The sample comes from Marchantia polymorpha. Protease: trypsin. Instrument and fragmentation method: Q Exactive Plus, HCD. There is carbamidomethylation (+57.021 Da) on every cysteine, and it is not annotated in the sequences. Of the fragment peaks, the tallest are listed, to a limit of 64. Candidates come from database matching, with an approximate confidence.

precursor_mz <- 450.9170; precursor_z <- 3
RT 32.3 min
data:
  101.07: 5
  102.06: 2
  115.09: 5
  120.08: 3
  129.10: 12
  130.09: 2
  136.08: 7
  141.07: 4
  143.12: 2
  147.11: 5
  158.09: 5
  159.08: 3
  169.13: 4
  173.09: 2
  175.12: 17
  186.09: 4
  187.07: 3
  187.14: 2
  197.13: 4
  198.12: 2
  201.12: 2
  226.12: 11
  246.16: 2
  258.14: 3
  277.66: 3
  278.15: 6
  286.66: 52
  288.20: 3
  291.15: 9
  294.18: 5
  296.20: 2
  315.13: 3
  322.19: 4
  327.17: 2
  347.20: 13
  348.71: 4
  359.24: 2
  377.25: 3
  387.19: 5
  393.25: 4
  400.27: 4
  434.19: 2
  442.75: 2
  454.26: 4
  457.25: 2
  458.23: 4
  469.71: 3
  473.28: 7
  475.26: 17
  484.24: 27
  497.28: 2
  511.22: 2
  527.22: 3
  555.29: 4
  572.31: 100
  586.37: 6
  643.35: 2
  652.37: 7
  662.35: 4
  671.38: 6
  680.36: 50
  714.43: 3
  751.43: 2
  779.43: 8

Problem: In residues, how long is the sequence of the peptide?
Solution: The peptide has 12 residues.

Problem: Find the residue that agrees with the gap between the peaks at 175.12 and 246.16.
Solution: The spacing comes out at 71.04. That corresponds to alanine (A), residue mass 71.04.

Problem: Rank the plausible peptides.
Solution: KEEPPVVPQTAR [99%]

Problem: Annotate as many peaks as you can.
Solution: 101.07 is Q immonium | 102.06 is E immonium | 158.09 is y1-17 | 169.13 is internal PV-28 | 173.09 is internal TA | 175.12 is y1 | 197.13 is internal PV | 198.12 is internal PQ-28 | 226.12 is internal PQ | 246.16 is y2 | 258.14 is b2 | 277.66 is y5-18^2 | 278.15 is y5-17^2 | 286.66 is y5^2 | 291.15 is b5^2 | 294.18 is internal PPV | 296.20 is internal PVV | 327.17 is internal PQT | 347.20 is y3 | 387.19 is b3 | 393.25 is internal PPVV | 457.25 is y4-18 | 458.23 is y4-17 | 475.26 is y4 | 484.24 is b4 | 555.29 is y5-17 | 572.31 is y5 | 652.37 is a6 | 662.35 is b6-18 | 671.38 is y6 | 680.36 is b6 | 751.43 is a7 | 779.43 is b7
Likely interfering peptide: ADQINALR [z=2] - 187.07 is b2 | 288.20 is y2 | 315.13 is b3 | 359.24 is y3 | 473.28 is y4 | 586.37 is y5 | 714.43 is y6